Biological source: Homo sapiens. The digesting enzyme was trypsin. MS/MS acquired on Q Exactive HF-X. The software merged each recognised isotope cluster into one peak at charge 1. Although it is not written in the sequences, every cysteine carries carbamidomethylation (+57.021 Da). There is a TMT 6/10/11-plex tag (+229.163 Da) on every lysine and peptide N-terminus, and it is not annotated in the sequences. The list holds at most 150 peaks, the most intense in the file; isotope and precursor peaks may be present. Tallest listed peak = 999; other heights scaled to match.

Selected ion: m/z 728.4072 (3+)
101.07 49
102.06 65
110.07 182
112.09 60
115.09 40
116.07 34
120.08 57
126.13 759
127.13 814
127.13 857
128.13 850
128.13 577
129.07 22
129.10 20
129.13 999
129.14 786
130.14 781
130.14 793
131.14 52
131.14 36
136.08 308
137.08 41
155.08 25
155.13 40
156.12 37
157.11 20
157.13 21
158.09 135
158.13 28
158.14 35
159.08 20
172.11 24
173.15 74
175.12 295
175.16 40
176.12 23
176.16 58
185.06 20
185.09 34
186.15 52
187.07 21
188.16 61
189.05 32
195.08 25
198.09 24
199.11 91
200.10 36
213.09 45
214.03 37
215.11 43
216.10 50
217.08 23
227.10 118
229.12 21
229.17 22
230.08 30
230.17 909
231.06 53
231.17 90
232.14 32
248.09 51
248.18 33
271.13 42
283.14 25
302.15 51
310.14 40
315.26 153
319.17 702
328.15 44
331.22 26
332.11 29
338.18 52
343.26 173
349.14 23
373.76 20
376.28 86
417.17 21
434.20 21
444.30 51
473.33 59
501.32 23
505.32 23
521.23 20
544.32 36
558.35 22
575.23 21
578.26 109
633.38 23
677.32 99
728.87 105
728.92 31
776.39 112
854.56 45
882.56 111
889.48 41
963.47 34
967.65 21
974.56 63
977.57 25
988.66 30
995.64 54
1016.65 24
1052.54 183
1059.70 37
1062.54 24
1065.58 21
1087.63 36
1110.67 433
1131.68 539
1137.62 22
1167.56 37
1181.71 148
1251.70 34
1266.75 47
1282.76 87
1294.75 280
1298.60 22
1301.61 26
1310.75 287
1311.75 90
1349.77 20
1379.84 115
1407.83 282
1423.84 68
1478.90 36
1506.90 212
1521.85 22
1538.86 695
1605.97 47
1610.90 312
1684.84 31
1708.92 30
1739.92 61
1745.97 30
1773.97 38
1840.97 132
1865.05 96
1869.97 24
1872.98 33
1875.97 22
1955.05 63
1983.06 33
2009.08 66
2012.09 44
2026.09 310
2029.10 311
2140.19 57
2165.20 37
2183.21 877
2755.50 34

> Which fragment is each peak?
175.12 y1+, 232.14 y2+, 319.17 y3+, 434.20 y4+, 521.23 y5+, 578.26 y6+, 677.32 y7+, 776.39 y8+, 889.48 y9+, 1052.54 y10+, 1167.56 y11+, 1739.92 y15+, 1840.97 y16+, 343.26 b1+, 444.30 b2+, 501.32 b3+, 558.35 b4+, 1016.65 b6+, 1131.68 b7+, 1294.75 b8+, 1407.83 b9+, 1506.90 b10+, 1605.97 b11+, 1865.05 b14+, 157.11 y1-H2O+, 158.09 y1-NH3+, 215.11 y2-NH3+, 302.15 y3-NH3+, 417.17 y4-NH3+, 315.26 a1+, 473.33 a3+, 988.66 a6+, 1266.75 a8+, 1379.84 a9+, 1478.90 a10+, 2183.21 prec+, 198.09 internal-TGG-H2O, 216.10 internal-TGG, 112.09 imm(R-NH3), 136.08 imm(Y), 230.17 cleaved tag, 126.13 reporter, 127.13 reporter, 127.13 reporter, 128.13 reporter, 128.13 reporter, 129.13 reporter, 129.14 reporter, 130.14 reporter, 130.14 reporter, 131.14 reporter, 131.14 reporter, 137.08 imm(Y) 13C, 176.12 y1+ 13C, 231.17 cleaved tag 13C

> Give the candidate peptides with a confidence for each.
LTGGTKDYIVVGSDSGR (prob. 99%)